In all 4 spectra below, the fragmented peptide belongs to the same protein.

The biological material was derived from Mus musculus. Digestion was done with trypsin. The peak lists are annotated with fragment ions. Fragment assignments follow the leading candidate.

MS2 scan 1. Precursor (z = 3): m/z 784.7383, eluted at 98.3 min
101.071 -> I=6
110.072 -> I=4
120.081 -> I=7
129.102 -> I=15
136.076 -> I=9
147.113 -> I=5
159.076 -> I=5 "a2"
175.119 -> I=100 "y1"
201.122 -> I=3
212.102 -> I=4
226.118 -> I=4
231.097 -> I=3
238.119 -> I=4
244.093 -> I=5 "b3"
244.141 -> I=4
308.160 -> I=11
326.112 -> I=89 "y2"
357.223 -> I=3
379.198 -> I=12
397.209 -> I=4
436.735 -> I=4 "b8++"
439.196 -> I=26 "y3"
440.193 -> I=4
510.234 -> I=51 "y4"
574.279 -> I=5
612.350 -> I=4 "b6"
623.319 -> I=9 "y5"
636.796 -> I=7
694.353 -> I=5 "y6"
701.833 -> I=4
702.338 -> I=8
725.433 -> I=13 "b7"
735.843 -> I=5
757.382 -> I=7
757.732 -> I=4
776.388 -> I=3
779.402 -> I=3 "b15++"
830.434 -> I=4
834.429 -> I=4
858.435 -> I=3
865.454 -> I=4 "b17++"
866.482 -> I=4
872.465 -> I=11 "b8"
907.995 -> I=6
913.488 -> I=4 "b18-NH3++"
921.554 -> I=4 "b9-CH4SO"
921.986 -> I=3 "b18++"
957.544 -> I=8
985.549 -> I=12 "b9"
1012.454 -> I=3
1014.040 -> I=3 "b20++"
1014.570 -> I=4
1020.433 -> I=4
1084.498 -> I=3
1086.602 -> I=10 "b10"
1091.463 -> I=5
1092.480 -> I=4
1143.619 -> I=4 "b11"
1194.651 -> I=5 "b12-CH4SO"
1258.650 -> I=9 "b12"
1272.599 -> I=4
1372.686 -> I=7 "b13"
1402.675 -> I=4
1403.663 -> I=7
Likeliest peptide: DAGIRVIM(ox)ITGDNKGTAIAIC(triox)R (confidence 90%)

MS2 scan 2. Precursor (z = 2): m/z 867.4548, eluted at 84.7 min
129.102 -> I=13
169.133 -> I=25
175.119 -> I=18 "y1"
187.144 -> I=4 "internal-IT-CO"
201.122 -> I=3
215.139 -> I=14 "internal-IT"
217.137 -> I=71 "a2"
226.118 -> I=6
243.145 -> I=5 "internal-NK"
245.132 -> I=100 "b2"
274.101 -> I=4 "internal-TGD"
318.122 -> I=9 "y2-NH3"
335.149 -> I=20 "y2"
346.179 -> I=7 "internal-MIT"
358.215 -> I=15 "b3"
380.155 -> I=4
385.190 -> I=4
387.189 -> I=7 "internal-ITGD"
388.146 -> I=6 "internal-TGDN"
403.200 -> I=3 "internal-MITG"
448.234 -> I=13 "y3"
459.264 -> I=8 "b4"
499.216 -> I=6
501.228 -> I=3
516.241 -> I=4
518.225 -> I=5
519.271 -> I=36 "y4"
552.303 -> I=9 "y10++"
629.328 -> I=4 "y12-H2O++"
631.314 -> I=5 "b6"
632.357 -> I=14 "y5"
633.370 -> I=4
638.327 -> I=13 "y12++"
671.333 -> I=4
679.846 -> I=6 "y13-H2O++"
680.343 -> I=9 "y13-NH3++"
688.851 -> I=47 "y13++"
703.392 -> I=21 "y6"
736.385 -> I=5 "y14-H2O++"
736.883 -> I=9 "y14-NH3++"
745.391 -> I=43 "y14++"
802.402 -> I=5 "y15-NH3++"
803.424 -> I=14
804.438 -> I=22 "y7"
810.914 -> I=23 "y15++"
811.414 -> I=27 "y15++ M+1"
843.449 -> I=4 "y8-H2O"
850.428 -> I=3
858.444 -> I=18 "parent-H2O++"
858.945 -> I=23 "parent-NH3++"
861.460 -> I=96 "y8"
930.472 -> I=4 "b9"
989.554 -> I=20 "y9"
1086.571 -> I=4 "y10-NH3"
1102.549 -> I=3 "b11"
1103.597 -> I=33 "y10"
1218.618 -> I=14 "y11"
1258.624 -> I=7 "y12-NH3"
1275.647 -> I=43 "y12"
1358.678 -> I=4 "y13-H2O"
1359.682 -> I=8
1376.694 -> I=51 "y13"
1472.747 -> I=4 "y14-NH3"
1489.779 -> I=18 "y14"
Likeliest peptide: IMITGDNKGTAIAIC(cam)R (confidence 99%)

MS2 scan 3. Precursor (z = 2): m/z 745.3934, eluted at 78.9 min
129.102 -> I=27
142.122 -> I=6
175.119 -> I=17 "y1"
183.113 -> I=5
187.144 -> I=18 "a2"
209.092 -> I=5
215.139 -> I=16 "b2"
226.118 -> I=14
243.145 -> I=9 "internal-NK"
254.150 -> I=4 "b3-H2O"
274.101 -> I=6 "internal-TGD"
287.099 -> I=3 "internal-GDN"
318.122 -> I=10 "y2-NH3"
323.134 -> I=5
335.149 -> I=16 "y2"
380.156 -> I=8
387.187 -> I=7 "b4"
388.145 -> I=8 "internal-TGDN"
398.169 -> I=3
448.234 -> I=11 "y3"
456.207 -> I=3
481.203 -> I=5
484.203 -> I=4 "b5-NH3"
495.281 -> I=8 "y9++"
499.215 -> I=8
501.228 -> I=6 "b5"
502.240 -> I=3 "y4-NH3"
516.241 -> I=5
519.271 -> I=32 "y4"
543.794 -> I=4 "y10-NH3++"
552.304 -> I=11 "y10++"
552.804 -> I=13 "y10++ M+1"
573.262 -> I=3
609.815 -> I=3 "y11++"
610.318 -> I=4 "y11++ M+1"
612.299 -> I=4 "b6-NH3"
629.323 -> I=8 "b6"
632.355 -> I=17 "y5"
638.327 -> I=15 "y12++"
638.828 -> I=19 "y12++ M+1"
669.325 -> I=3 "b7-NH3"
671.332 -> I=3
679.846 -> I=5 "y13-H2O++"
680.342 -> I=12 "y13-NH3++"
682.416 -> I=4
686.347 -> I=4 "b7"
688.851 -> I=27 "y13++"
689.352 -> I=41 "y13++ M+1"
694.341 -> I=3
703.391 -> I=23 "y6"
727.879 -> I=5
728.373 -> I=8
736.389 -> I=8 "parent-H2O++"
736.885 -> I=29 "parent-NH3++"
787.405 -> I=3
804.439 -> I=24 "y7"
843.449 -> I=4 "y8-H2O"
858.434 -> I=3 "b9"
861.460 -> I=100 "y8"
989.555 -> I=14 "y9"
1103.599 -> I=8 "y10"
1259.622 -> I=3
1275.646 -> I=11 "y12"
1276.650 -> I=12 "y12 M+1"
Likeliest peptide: ITGDNKGTAIAIC(cam)R (confidence 99%)

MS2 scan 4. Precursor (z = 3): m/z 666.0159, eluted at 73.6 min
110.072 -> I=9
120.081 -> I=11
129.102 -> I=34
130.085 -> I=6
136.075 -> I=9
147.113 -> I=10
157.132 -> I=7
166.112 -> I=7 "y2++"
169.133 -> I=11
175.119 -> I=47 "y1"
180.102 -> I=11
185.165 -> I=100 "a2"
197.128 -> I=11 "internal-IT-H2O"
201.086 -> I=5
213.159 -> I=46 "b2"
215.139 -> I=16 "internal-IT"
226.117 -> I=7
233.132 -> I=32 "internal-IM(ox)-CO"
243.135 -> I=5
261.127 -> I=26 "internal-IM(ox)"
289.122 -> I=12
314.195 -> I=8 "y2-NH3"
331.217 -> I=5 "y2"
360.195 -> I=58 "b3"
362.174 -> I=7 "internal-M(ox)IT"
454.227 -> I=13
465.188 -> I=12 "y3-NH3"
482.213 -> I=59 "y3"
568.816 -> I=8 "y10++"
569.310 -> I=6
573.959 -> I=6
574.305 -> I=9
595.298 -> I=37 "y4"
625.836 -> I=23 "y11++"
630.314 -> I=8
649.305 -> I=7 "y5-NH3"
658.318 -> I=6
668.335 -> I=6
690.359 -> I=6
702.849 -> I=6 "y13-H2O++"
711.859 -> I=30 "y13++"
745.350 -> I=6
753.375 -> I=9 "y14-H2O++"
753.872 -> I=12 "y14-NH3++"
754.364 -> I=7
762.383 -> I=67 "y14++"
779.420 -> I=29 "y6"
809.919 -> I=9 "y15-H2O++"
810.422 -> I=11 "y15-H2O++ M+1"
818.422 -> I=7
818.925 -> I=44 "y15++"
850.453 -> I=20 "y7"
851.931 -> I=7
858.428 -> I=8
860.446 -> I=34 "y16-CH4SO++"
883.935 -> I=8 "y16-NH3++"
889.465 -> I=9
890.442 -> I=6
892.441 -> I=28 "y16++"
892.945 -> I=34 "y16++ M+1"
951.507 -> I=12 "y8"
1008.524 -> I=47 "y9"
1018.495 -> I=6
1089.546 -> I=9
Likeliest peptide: VIM(ox)ITGDNKGTAIAIC(triox)RR (confidence 90%)

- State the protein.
  Sarcoplasmic/endoplasmic reticulum calcium ATPase 1 (Atp2a1, Q8R429).

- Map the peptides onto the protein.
  DAGIRVIMITGDNKGTAIAICR (616-637), VIMITGDNKGTAIAICRR (621-638), IMITGDNKGTAIAICR (622-637), ITGDNKGTAIAICR (624-637).

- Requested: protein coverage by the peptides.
  2% of the sequence (23 out of 994 residues).